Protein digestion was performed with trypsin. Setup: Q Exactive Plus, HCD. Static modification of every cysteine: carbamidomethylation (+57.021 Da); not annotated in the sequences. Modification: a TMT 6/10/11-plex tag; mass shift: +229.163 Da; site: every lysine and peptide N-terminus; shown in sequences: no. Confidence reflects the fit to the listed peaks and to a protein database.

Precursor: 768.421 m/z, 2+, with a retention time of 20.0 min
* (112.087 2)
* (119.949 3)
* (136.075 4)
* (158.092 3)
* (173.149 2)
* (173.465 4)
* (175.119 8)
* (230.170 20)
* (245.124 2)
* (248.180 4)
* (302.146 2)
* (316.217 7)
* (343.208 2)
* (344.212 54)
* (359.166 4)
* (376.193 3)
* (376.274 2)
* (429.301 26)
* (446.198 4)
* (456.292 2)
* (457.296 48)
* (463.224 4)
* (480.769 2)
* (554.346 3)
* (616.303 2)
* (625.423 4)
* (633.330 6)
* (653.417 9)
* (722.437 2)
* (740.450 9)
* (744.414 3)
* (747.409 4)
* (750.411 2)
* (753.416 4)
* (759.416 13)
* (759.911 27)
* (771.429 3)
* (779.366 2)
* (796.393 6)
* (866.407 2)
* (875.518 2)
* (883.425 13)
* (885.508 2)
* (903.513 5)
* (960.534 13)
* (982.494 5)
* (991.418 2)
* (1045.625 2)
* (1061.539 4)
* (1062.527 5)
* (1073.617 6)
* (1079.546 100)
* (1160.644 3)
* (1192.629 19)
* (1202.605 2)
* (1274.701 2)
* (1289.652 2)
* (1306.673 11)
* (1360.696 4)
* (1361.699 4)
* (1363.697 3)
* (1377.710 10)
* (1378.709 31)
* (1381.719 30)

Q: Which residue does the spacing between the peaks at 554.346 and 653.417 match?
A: The spacing comes out at 99.071. That corresponds to valine (V), residue mass 99.068.

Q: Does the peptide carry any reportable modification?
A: None.

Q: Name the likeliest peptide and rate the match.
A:
#1 NLPVSYGLSGGSR (high)

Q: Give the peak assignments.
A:
y1: 175.119
y4: 376.193
y5: 463.224
y7: 633.330
y8: 796.393
y9: 883.425
y10: 982.494
y11: 1079.546
y12: 1192.629
b1: 344.212
b2: 457.296
b3: 554.346
b4: 653.417
b5: 740.450
b6: 903.513
b7: 960.534
b8: 1073.617
b9: 1160.644
b11: 1274.701
y1-NH3: 158.092
y2-NH3: 245.124
y3-NH3: 302.146
y4-NH3: 359.166
y5-NH3: 446.198
y7-NH3: 616.303
y8-NH3: 779.366
y11-H2O: 1061.539
y11-NH3: 1062.527
b5-H2O: 722.437
b6-H2O: 885.508
a1: 316.217
a2: 429.301
a4: 625.423
a6: 875.518
a8: 1045.625
p-H2O 2+: 759.416
p-NH3 2+: 759.911
immonium R-NH3: 112.087
immonium Y: 136.075
cleaved tag: 230.170

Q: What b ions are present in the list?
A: b1, b2, b3, b4, b5, b6, b7, b8, b9 and b11.

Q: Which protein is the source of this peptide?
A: Nucleoporin POM152 (POM152, G0SB44, Chaetomium thermophilum), residues 473 to 485.